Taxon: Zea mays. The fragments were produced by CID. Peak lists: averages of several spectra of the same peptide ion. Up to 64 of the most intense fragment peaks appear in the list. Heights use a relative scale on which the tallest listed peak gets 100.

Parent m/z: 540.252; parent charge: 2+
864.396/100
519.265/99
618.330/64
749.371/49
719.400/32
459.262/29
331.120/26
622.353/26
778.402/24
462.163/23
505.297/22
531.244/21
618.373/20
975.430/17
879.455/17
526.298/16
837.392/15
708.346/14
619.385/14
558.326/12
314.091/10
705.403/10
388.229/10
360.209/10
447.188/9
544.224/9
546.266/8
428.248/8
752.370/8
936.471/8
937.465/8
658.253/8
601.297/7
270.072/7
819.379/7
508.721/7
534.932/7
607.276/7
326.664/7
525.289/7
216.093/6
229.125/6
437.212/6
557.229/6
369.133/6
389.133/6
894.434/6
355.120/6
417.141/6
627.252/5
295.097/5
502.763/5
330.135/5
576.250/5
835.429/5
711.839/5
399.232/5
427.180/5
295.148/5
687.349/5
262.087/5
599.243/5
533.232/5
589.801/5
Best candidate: NTDMVMVGGR
Confidence: high
Explained intensity: 46%; Bonds covered: 5 of 9
Marked peaks: b2 (216.093) | b3-NH3 (314.091) | b3 (331.120) | y4 (388.229) | internal TDMV (447.188) | b4 (462.163) | y5 (519.265) | parent-H2O 2+ (531.244) | y6-NH3 (601.297) | y6 (618.330) | y7 (749.371) | y8 (864.396)